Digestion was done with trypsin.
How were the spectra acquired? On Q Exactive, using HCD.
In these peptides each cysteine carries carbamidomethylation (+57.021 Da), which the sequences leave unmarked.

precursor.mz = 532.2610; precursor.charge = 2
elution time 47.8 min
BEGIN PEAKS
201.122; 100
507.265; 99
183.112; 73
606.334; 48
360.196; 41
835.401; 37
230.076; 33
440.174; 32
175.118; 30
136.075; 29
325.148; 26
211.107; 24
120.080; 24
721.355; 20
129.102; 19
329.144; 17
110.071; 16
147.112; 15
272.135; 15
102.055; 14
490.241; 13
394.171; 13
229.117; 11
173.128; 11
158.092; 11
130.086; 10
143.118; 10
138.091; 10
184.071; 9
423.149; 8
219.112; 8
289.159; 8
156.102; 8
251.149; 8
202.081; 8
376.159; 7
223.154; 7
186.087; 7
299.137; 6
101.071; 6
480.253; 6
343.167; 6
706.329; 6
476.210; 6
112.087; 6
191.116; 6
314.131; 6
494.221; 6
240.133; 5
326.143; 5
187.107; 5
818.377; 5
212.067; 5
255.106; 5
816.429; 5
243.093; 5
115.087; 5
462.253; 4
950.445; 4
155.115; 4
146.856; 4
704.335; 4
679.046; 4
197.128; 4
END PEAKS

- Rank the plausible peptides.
  * EVNDVFANR: 99%

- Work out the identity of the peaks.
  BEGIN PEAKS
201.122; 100 [a2]
507.265; 99 [y4]
183.112; 73 [unassigned]
606.334; 48 [y5]
360.196; 41 [y3]
835.401; 37 [y7]
230.076; 33 [int. ND]
440.174; 32 [b4-H2O]
175.118; 30 [y1]
136.075; 29 [unassigned]
325.148; 26 [b3-H2O]
211.107; 24 [b2-H2O]
120.080; 24 [imm F]
721.355; 20 [y6]
129.102; 19 [unassigned]
329.144; 17 [int. VND]
110.071; 16 [unassigned]
147.112; 15 [unassigned]
272.135; 15 [y2-NH3]
102.055; 14 [a1]
490.241; 13 [y4-NH3]
394.171; 13 [unassigned]
229.117; 11 [b2]
173.128; 11 [unassigned]
158.092; 11 [y1-NH3]
130.086; 10 [unassigned]
143.118; 10 [unassigned]
138.091; 10 [unassigned]
184.071; 9 [unassigned]
423.149; 8 [unassigned]
219.112; 8 [int. FA]
289.159; 8 [y2]
156.102; 8 [unassigned]
251.149; 8 [unassigned]
202.081; 8 [int. ND-CO]
376.159; 7 [unassigned]
223.154; 7 [unassigned]
186.087; 7 [int. AN]
299.137; 6 [unassigned]
101.071; 6 [unassigned]
480.253; 6 [unassigned]
343.167; 6 [y3-NH3]
706.329; 6 [unassigned]
476.210; 6 [int. NDVF]
112.087; 6 [imm R-NH3]
191.116; 6 [int. FA-CO]
314.131; 6 [unassigned]
494.221; 6 [unassigned]
240.133; 5 [unassigned]
326.143; 5 [unassigned]
187.107; 5 [unassigned]
818.377; 5 [y7-NH3]
212.067; 5 [unassigned]
255.106; 5 [unassigned]
816.429; 5 [unassigned]
243.093; 5 [unassigned]
115.087; 5 [unassigned]
462.253; 4 [unassigned]
950.445; 4 [unassigned]
155.115; 4 [unassigned]
146.856; 4 [unassigned]
704.335; 4 [unassigned]
679.046; 4 [unassigned]
197.128; 4 [unassigned]
END PEAKS

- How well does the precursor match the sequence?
  Using the theoretical m/z of 532.2620, one obtains an error of -1.9 ppm.

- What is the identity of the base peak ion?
  m/z 201.122 is a2: the first 2 residues (EV), charge 1+, minus CO.

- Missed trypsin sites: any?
  No site was missed.

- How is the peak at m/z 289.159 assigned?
  m/z 289.159 = y2; the last 2 residues (NR), charge 1+.